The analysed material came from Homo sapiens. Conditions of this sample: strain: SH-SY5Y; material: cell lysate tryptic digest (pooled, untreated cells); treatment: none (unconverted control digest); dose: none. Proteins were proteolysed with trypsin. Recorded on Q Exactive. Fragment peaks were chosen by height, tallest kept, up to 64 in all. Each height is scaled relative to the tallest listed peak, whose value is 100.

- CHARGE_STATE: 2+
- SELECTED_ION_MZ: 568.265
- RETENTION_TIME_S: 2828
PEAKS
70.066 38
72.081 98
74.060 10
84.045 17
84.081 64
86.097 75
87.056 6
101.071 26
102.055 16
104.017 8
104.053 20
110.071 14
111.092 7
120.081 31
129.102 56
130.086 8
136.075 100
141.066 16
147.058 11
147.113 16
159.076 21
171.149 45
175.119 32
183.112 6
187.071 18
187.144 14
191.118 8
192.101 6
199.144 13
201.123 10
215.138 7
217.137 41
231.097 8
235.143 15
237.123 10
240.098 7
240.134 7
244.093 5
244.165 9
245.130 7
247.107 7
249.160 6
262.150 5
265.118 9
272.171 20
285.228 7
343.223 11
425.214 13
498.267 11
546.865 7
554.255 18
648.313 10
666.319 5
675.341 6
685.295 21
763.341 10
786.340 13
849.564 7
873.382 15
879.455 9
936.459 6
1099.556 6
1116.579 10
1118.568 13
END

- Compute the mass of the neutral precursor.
  1134.515 Da, from (m/z − 1.00728) × 2.

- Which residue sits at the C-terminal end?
  R, arginine.

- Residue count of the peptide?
  It has 9 residues.

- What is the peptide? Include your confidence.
  MLQDGC(+71.04)ELR - 99%

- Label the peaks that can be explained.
  84.045  imm. E-H2O
86.097  imm. L/I
101.071  imm. Q
102.055  imm. E
104.053  imm. M
175.119  y1
217.137  a2
245.130  b2
648.313  y5
763.341  y6
873.382  y7-H2O
Likely co-fragmented peptide: GEYTMEYSR, charge 2, m/z 568.24; its peaks: b2 187.071, y2 262.150, y3 425.214, y4 554.255, y5 685.295, y6 786.340